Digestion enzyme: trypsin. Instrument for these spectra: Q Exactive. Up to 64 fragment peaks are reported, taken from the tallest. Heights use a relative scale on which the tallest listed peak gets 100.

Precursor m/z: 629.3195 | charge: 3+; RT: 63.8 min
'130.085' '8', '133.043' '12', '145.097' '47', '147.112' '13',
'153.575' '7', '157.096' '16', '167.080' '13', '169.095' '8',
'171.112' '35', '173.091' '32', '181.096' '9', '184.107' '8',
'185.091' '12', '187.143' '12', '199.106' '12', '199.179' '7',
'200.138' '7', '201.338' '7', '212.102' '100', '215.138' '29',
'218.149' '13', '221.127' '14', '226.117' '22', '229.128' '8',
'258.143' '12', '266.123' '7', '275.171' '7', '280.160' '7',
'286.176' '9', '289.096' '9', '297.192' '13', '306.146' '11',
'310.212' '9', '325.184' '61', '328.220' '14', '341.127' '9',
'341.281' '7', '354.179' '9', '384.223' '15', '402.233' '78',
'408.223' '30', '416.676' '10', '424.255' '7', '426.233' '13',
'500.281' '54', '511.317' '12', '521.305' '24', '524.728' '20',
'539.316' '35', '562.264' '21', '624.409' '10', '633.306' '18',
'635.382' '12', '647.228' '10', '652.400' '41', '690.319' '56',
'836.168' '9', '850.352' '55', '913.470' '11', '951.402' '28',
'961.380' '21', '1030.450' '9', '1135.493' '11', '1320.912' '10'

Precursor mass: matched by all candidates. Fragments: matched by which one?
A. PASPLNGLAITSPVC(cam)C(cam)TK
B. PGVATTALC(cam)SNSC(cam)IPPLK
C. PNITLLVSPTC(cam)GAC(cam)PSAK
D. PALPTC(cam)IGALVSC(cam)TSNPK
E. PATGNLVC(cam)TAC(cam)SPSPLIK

PNITLLVSPTC(cam)GAC(cam)PSAK, option C.

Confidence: 99%
Assigned peaks:
- 130.09: y1-17
- 133.04: immonium C(cam)
- 147.11: y1
- 157.10: int. SP-28
- 167.08: int. SP-18
- 171.11: int. PT-28
- 181.10: int. PT-18
- 184.11: a2
- 185.09: int. SP
- 187.14: int. IT-28
- 199.11: int. PT
- 200.14: y2-18
- 212.10: b2
- 215.14: int. IT
- 218.15: y2
- 289.10: int. C(cam)GA
- 297.19: a3
- 310.21: int. ITL-18
- 325.18: b3
- 328.22: int. ITL
- 384.22: y4-18
- 402.23: y4
- 408.22: b4-18
- 416.68: y8-18^2
- 426.23: b4
- 521.31: b5-18
- 524.73: y10^2
- 539.32: b5
- 562.26: y5
- 624.41: a6
- 633.31: y6
- 635.38: b6-17
- 647.23: int. PTC(cam)GAC(cam)
- 652.40: b6
- 690.32: y7
- 850.35: y8
- 951.40: y9
- 1030.45: y10-18
- 1135.49: y11